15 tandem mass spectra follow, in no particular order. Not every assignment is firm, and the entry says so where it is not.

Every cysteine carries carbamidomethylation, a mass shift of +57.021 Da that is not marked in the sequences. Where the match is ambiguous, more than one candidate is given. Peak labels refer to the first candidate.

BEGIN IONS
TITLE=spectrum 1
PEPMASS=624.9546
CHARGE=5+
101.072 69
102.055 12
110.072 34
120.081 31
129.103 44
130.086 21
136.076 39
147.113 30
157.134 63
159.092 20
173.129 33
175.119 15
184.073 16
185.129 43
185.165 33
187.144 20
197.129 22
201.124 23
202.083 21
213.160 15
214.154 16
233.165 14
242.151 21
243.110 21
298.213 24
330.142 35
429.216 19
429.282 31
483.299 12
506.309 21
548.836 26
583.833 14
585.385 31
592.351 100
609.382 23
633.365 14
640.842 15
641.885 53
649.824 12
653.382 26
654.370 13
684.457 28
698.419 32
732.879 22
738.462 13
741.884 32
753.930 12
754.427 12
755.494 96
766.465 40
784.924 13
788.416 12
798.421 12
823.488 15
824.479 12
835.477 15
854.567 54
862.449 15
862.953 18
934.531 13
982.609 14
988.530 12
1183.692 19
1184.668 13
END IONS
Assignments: 147.113: y1 +K, 429.282: y4 +PGK, 585.385: y5 +R, 684.457: y6 +V, 755.494: y7 +A, 854.567: y8 +V, 982.609: y9 +Q, 548.836: y10++ +N, 1183.692: y11 +S, 592.351: y11++, 641.885: y12++ +V, 698.419: y13++ +I, 185.129: b2 +AL, 298.213: b3 +L, 506.309: b5 +AH, 653.382: b6 +F, 766.465: b7 +L, 823.488: b8 +G, 640.842: b12++, 741.884: b14++ +DS, 798.421: b15++ +L, 862.449: b16++ +Q, 129.103: y1-H2O, 130.086: y1-NH3, 738.462: y7-NH3, 483.299: y9-NH3++, 583.833: y11-NH3++, 633.365: y12-NH3++, 753.930: y14-NH3++, 732.879: b14-H2O++, 157.134: a2, 173.129: int(SL-CO), 184.073: int(SN-H2O), 185.165: int(IV-CO), 201.124: int(SL), 202.083: int(SN), 213.160: int(IV), 214.154: int(LQ-CO), 242.151: int(LQ), 243.110: int(NQ), 330.142: int(SNQ), 101.072: Q immonium, 102.055: E immonium, 110.072: H immonium, 120.081: F immonium, 754.427: y14-NH3++ M+1, 862.953: b16++ M+1
Peptide: ALLAHFLGKEEADSLQIVSNQVAVRPGKK with an M+2 precursor (0.95)
Chemical formula: C139H232N40O41
Monoisotopic mass: 3117.7299 Da

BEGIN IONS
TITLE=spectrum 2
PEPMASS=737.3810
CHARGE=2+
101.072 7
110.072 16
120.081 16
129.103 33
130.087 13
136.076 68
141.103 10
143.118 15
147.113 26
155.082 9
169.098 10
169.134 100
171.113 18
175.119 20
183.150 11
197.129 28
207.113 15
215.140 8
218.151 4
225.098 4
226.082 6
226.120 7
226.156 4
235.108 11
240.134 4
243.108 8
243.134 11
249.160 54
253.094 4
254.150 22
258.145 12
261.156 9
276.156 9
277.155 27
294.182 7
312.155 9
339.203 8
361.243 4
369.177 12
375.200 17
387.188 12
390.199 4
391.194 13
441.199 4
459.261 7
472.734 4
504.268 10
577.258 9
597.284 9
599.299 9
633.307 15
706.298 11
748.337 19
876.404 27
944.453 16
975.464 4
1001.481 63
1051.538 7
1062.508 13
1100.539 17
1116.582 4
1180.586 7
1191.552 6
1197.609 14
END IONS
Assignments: 147.113: y1 +K, 276.156: y2 +Q(deam), 504.268: y4 +VE, 633.307: y5 +E, 748.337: y6 +D, 944.453: y8 +PV, 472.734: y8++, 1001.481: y9 +G, 1100.539: y10 +V, 1197.609: y11 +P, 599.299: y11++, 277.155: b2 +IY, 129.103: y1-H2O, 130.087: y1-NH3, 258.145: y2-H2O, 387.188: y3-H2O, 1051.538: b10-H2O, 1180.586: b11-H2O, 249.160: a2, 254.150: int(PVG), 312.155: int(PVD), 369.177: int(GPVD), 441.199: int(PVDE), 136.076: Y immonium
Peptide: IYPVGPVDEVEQ(deam)K (0.99)
Chemical formula: C67H104N14O23
Monoisotopic mass: 1472.7399 Da

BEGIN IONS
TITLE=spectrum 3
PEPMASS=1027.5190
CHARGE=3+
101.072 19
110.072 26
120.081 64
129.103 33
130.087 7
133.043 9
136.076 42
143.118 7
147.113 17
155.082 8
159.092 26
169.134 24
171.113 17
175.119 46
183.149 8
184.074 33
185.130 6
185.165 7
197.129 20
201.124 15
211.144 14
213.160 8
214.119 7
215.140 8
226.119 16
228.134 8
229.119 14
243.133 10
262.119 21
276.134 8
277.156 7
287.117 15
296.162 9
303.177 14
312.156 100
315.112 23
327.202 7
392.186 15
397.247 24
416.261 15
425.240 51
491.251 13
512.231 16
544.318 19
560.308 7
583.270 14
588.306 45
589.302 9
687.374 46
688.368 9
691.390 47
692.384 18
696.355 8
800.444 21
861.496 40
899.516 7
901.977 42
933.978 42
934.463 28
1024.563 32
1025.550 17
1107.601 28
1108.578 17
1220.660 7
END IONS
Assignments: 175.119: y1 +R, 303.177: y2 +Q, 416.261: y3 +L, 544.318: y4 +Q, 691.390: y5 +F, 861.496: y7 +GI, 1024.563: y8 +Y, 933.978: y16++, 213.160: b2 +IV, 899.516: b8, 1107.601: y9-CH4SO, 901.977: y16-CH4SO++, 185.165: a2, 296.162: int(PPT), 312.156: int(PVD), 315.112: int(PGC), 425.240: int(PVDI), 491.251: int(VDIY), 583.270: int(PPTSEA), 588.306: int(PVDIY), 687.374: int(PVDIYV), 101.072: Q immonium, 120.081: F immonium, 133.043: C(cam) immonium, 136.076: Y immonium
Peptide: IVPVDIYVPGCPPTSEALM(ox)YGIFQLQR with an M+1 precursor (0.90)
Chemical formula: C141H219N33O40S2
Monoisotopic mass: 3078.5559 Da

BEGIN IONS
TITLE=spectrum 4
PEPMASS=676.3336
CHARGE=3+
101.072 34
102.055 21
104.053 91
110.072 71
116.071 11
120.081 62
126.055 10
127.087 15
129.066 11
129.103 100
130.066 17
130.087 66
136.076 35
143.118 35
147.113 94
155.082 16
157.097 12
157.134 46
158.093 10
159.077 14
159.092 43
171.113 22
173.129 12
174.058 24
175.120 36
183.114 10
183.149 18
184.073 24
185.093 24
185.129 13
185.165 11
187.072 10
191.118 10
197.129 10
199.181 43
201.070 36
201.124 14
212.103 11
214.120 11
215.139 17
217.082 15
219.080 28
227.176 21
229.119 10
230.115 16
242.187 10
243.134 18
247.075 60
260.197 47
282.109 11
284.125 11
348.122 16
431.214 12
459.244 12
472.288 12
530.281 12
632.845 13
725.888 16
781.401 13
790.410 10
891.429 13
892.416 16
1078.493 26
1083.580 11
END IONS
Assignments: 147.113: y1 +K, 260.197: y2 +I, 632.845: y10++, 725.888: y11++ +W, 247.075: b2 +MD, 348.122: b3 +T, 129.103: y1-H2O, 130.087: y1-NH3, 242.187: y2-H2O, 781.401: y12-NH3++, 219.080: a2, 101.072: Q immonium, 102.055: E immonium, 104.053: M immonium, 120.081: F immonium, 159.092: W immonium
Peptide: MDTTQWSQTRFE(me)EIIK (0.15); alternatively MDTTQWSQTRFEE(me)IIK (0.15); alternatively MDTTQWSQTR(me)FEEIIK (0.10)

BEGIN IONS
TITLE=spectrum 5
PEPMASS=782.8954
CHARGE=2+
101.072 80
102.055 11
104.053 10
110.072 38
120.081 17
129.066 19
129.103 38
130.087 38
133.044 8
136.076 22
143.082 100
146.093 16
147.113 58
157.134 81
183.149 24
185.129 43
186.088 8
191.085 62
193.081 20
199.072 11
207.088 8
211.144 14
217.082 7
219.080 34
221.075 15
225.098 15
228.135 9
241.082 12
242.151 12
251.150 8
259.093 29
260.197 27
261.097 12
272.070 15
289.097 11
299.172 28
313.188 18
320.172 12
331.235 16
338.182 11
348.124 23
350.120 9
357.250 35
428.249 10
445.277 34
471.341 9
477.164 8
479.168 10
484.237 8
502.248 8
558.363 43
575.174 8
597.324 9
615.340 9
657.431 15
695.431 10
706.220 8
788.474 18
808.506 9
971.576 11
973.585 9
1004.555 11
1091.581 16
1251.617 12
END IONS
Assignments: 147.113: y1 +K, 260.197: y2 +L, 331.235: y3 +A, 445.277: y4 +N, 558.363: y5 +L, 657.431: y6 +V, 788.474: y7 +M, 1004.555: y9 +SE, 1091.581: y10 +S, 1251.617: y11 +C, 185.129: b2 +AL, 313.188: b3 +Q, 129.103: y1-H2O, 130.087: y1-NH3, 428.249: y4-NH3, 157.134: a2, 299.172: int(LNA), 348.124: int(SEM), 101.072: Q immonium, 102.055: E immonium, 104.053: M immonium, 133.044: C(cam) immonium
Peptide: ALQCSSEMVLNALK with an M+1 precursor (0.99)
Chemical formula: C65H114N18O22S2
Monoisotopic mass: 1562.7796 Da

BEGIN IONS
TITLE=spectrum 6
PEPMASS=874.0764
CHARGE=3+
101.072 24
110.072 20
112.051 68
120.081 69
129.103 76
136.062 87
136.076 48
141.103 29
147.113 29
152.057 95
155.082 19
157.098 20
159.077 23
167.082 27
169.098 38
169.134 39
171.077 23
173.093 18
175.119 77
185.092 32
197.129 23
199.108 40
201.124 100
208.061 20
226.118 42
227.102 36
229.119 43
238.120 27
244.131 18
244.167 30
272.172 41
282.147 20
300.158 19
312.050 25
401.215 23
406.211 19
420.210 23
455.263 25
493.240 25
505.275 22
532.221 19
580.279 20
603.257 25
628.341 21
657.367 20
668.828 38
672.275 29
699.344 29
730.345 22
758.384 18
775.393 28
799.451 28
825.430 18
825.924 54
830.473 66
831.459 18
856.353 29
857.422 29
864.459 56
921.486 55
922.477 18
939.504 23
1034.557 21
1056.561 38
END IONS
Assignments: 147.113: y1 +K, 420.210: y4 +DAS, 1056.561: y10, 229.119: b2 +DL, 300.158: b3 +A, 699.344: b6 +DQR, 129.103: y1-H2O, 282.147: b3-H2O, 201.124: a2, 101.072: Q immonium
Peptide: DLADQRPATS(ph)PSGTSPEPVTIDASK (0.55); alternatively DLADQRPAT(ph)SPSGTSPEPVTIDASK (0.25); alternatively DLADQRPATSPSGTS(ph)PEPVTIDASK (0.05)

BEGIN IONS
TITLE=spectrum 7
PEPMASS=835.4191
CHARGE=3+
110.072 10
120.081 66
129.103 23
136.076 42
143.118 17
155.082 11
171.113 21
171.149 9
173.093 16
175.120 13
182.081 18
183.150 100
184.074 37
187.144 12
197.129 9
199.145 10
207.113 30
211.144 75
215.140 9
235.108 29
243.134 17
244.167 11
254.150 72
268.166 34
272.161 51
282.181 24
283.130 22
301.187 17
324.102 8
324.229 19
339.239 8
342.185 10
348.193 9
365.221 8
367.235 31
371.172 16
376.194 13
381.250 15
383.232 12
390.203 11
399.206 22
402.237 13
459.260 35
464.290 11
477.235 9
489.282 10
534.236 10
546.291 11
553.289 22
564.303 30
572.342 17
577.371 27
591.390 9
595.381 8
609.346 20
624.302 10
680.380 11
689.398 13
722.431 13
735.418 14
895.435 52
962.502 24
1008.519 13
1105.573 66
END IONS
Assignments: 244.167: y2 +PK, 301.187: y3 +G, 402.237: y4 +T, 459.260: y5 +G, 572.342: y6 +I, 895.435: y8 +CY, 1008.519: y9 +I, 1105.573: y10 +P, 553.289: y10++, 235.108: b2 +AY, 348.193: b3 +I, 477.235: b4 +E, 624.302: b5 +F, 129.103: y1-H2O, 207.113: a2, 254.150: int(GVP), 272.161: int(IGT), 367.235: int(GVPI), 390.203: int(IEF), 534.236: int(PICY), 120.081: F immonium, 136.076: Y immonium
Peptide: AYIEFIEEFVGVPICYIGTGPK with an M+2 precursor (0.90)
Chemical formula: C119H176N24O33S
Monoisotopic mass: 2501.2552 Da

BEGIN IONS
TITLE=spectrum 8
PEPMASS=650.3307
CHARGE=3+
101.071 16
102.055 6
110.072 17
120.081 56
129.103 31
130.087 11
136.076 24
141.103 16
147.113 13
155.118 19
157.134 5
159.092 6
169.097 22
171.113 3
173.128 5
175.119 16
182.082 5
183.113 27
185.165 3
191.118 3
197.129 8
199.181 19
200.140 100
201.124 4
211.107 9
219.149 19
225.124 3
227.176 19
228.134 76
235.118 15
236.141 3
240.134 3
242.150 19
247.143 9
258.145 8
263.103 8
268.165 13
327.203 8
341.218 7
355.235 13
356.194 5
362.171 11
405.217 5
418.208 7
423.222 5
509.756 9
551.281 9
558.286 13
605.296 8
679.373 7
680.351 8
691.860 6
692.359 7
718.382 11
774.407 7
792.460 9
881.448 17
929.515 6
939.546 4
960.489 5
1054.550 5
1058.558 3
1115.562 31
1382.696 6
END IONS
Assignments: 147.113: y1 +K, 423.222: y3 +FE, 551.281: y5 +GA, 679.373: y6 +K, 792.460: y7 +L, 929.515: y8 +H, 1058.558: y9 +E, 680.351: y12++ +ATE, 228.134: b2 +NI, 327.203: b3 +V, 129.103: y1-H2O, 130.087: y1-NH3, 258.145: y2-H2O, 405.217: y3-H2O, 211.107: b2-NH3, 200.140: a2, 219.149: int(VF-CO), 247.143: int(VF), 263.103: int(FD), 362.171: int(VFD), 102.055: E immonium, 110.072: H immonium, 120.081: F immonium
Peptide: NIVFDATEEHLKGAFEK with an M+1 precursor (0.99)
Chemical formula: C88H134N22O28
Monoisotopic mass: 1946.9738 Da

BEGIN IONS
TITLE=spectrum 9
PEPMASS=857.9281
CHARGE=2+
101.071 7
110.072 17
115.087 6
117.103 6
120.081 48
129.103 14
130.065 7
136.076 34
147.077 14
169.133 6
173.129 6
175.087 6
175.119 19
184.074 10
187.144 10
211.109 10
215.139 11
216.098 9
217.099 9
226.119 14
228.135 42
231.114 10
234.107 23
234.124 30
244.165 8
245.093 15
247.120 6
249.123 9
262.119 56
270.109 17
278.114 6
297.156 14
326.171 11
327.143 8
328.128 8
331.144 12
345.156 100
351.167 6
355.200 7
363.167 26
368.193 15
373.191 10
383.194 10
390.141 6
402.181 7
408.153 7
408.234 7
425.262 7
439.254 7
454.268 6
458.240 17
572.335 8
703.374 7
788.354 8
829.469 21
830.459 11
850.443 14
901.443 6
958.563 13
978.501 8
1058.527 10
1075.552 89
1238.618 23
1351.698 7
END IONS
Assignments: 175.119: y1 +R, 425.262: y3 +HL, 572.335: y4 +F, 703.374: y5 +M, 850.443: y6 +F, 978.501: y7 +Q, 1075.552: y8 +P, 1238.618: y9 +Y, 1351.698: y10 +L, 262.119: b2 +NF, 363.167: b3 +T, 408.234: y3-NH3, 1058.527: y8-NH3, 245.093: b2-NH3, 345.156: b3-H2O, 458.240: b4-H2O, 234.124: a2, 187.144: int(TL-CO), 215.139: int(TL), 226.119: int(PQ), 231.114: int(FT-H2O), 249.123: int(FT), 788.354: int(PQFMFH), 101.071: Q immonium, 110.072: H immonium, 120.081: F immonium, 136.076: Y immonium
Peptide: NFTLYPQFMFHLR with an M+1 precursor (0.99)
Chemical formula: C83H116N20O18S
Monoisotopic mass: 1712.8497 Da

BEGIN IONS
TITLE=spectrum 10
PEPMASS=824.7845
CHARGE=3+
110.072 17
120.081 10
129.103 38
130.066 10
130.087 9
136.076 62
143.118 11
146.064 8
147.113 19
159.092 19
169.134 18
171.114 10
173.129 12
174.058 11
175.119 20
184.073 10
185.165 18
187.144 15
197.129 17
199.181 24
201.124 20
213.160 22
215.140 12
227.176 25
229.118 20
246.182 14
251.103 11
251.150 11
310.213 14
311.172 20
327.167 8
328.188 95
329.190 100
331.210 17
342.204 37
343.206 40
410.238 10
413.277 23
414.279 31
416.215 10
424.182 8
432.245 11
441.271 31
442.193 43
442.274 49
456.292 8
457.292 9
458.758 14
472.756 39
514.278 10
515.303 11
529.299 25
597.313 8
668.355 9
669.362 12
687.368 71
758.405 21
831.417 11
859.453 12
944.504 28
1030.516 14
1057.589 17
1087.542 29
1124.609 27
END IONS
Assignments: 147.113: y1 +K, 246.182: y2 +V, 432.245: y4 +AD, 687.368: y7 +PSA, 758.405: y8 +A, 859.453: y9 +T, 1030.516: y11 +GN, 1087.542: y12 +G, 597.313: b5, 668.355: b6 +A, 831.417: b7 +Y, 416.215: b7++, 944.504: b8 +L, 472.756: b8++, 1057.589: b9 +L, 529.299: b9++, 129.103: y1-H2O, 130.087: y1-NH3, 669.362: y7-H2O, 327.167: int(APSA), 442.193: int(PSAAD), 110.072: H immonium, 136.076: Y immonium
Peptide: M(ox)KHLAAYLLLTLGGNTAPSAADVK with an M+1 precursor (0.95)
Chemical formula: C110H183N29O33S
Monoisotopic mass: 2470.3254 Da

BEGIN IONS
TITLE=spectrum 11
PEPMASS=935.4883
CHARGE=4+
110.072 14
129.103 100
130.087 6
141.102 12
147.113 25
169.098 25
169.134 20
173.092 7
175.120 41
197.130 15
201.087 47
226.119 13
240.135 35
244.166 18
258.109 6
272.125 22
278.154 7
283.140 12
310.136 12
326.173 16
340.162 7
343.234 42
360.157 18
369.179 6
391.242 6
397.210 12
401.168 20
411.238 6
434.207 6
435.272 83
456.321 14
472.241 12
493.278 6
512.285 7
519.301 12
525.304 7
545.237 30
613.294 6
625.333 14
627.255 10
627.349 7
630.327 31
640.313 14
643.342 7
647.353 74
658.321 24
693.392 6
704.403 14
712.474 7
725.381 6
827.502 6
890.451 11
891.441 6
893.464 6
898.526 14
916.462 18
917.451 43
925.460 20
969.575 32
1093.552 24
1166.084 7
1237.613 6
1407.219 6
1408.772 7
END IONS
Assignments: 147.113: y1 +K, 343.234: y3 +PV, 456.321: y4 +L, 712.474: y6 +QK, 827.502: y7 +D, 898.526: y8 +A, 969.575: y9 +A, 704.403: y14++, 201.087: b2 +AE, 272.125: b3 +A, 401.168: b4 +E, 725.381: b7 +KPV, 925.460: b9 +EA, 1093.552: b11 +PA, 890.451: b28+++, 129.103: y1-H2O, 130.087: y1-NH3, 173.092: a2, 226.119: int(PGA), 240.135: int(APA), 258.109: int(AAD), 283.140: int(PAN), 326.173: int(PVE), 340.162: int(PANG), 369.179: int(EAPA), 397.210: int(PVEA)
Peptide: AEAEKPVEAPAPAAEEEVKSPGAAPANGVAADQKLPVK with an M+2 precursor (0.70); alternatively AEAEKPVEAPAPAAEEEVKSPGAAPAN(deam)GVAADQKLPVK with an M+1 precursor (0.15)

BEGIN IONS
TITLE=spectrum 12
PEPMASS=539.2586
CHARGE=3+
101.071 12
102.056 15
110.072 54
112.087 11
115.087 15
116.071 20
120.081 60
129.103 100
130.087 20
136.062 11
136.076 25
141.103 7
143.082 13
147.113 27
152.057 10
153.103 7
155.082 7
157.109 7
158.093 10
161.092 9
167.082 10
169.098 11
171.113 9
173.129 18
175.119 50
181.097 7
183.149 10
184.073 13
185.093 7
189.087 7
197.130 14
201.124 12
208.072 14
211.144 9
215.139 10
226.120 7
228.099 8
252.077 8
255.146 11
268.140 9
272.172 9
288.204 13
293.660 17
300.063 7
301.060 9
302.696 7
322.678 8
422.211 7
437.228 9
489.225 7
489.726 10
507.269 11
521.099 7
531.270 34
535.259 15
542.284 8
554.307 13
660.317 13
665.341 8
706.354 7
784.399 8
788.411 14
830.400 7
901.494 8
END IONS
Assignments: 175.119: y1 +R, 531.270: y5, 660.317: y6 +E, 788.411: y7 +K, 901.494: y8 +L, 189.087: b2 +ST, 157.109: y1-H2O, 158.093: y1-NH3, 542.284: b11-H3PO4++, 161.092: a2, 102.056: E immonium, 112.087: R-NH3 immonium
Peptide: STSS(ph)ASLLKEPAGMR with an M+1 precursor (0.35); alternatively STS(ph)SASLLKEPAGMR with an M+1 precursor (0.35); alternatively STSSAS(ph)LLKEPAGMR with an M+1 precursor (0.10)

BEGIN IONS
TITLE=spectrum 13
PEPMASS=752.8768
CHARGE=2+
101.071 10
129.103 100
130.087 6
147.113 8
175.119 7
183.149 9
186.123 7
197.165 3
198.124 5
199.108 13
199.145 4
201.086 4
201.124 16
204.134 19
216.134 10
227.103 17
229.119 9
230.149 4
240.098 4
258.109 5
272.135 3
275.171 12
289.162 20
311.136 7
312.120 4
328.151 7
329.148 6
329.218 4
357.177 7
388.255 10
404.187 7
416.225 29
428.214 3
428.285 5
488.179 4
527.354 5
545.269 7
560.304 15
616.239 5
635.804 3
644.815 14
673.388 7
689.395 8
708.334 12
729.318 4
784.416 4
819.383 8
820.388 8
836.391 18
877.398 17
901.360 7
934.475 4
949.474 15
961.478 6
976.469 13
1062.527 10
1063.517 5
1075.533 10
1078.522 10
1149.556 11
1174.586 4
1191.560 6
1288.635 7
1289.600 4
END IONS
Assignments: 147.113: y1 +K, 204.134: y2 +G, 275.171: y3 +A, 388.255: y4 +L, 560.304: y6 +GD, 673.388: y7 +I, 961.478: y9 +CQ, 1062.527: y10 +T, 1191.560: y11 +E, 644.815: y12++ +P, 216.134: b2 +SK, 129.103: y1-H2O, 130.087: y1-NH3, 186.123: y2-H2O, 784.416: y8-NH3, 635.804: y12-H2O++, 198.124: b2-H2O, 199.108: b2-NH3, 328.151: int(PET), 357.177: int(GDLA), 488.179: int(PETC), 616.239: int(PETCQ), 101.071: Q immonium
Peptide: SKPETCQIGDLAGK with an M+1 precursor (0.99)
Chemical formula: C62H106N18O23S
Monoisotopic mass: 1502.7399 Da

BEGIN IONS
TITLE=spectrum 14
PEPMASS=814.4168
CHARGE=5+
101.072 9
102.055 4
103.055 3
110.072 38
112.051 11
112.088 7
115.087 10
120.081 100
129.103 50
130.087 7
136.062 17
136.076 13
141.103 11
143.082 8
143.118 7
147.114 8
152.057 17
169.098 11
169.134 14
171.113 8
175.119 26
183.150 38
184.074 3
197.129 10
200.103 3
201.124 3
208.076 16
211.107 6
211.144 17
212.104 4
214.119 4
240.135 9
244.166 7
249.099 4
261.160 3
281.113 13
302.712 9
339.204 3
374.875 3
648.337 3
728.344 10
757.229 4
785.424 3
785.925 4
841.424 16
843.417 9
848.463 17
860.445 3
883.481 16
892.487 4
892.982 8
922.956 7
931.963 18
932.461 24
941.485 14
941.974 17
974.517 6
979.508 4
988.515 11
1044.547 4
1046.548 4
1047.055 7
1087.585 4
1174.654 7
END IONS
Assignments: 175.119: y1 +R, 848.463: y8, 1174.654: y11 +PTK, 843.417: y16++, 941.485: y18++ +PV, 1046.548: y20++ +PI, 931.963: b18++, 988.515: b19++ +I, 892.487: y18-H3PO4++, 932.461: y18-H2O++, 197.129: b4-NH3++, 922.956: b18-H2O++, 979.508: b19-H2O++, 101.072: Q immonium, 102.055: E immonium, 110.072: H immonium, 112.088: R-NH3 immonium, 120.081: F immonium, 892.982: y18-H3PO4++ M+1, 1047.055: y20++ M+1
Peptide: KAIPRPQQGHSTNSSESGIPIPVSGISS(ph)PTKPTSAFGLR with an M+1 precursor (0.30); alternatively KAIPRPQQGHSTNSSESGIPIPVSGIS(ph)SPTKPTSAFGLR with an M+1 precursor (0.10); alternatively KAIPRPQQGHSTN(deam)SSESGIPIPVSGISS(ph)PTKPTSAFGLR (0.05)

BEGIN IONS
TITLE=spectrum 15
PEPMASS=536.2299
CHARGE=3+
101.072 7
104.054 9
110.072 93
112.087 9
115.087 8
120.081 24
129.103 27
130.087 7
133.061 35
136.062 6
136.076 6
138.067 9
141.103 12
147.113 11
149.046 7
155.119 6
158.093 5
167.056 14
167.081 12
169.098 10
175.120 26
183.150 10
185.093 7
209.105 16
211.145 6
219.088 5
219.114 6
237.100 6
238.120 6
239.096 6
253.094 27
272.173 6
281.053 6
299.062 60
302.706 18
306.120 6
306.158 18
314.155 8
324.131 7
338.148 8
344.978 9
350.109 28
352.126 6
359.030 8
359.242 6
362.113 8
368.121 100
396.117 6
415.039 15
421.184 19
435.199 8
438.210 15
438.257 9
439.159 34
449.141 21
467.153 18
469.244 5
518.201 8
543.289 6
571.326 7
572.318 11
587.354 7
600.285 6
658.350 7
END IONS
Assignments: no assignments
Peptide: no peptide assigned

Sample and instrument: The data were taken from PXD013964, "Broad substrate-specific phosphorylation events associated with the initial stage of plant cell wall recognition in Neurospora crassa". This sample is of Neurospora crassa origin. Enzymatic digestion was performed using trypsin. These spectra were measured on Q Exactive.